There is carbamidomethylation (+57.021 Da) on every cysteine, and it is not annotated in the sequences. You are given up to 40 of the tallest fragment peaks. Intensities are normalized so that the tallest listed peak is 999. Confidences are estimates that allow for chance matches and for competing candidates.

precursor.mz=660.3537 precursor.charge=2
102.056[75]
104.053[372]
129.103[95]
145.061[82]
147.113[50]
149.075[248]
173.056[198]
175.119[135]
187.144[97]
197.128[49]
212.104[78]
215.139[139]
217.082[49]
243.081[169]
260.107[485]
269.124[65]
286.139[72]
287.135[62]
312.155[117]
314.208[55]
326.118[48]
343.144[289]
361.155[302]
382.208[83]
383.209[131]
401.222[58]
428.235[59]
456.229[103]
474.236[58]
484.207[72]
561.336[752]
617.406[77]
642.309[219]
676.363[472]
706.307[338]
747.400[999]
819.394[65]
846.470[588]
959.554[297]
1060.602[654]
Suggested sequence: MQTLVAN(deam)SSVIR [near certain]
Modifications: deamidation on N7
Formula: C55H98N16O19S
Theoretical neutral mass: 1318.6915 Da
Mass error: +1.0 ppm
Bond coverage: 7 of 11
Source protein: Aminotransferase (CD630_28280, Q183R4)
Position in protein: 9-20
Species: Clostridioides difficile
Order not fixed by the main ion series: M1-Q2, S8-I11
Labelled peaks:
* 747.40 = y7+
* 561.34 = y5+
* 1060.60 = y10+
* 846.47 = y8+
* 260.11 = b2+
* 676.36 = y6+
* 104.05 = immonium M
* 361.16 = b3+
* 959.55 = y9+
* 343.14 = b3-H2O+
* 243.08 = b2-NH3+
* 215.14 = internal-TL
* 175.12 = y1+
* 456.23 = b4-H2O+
* 187.14 = internal-TL-CO
* 286.14 = internal-VAN(deam)
* 474.24 = b4+
* 314.21 = internal-TLV
* 197.13 = internal-TL-H2O

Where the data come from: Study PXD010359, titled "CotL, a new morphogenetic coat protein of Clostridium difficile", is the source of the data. The biological source of the sample is Clostridioides difficile 630. Experimental condition: strain: 630; material: spores; extract: total spore proteins, urea 8 M. Digestion: trypsin. Run on Q Exactive HF, fragmented with HCD.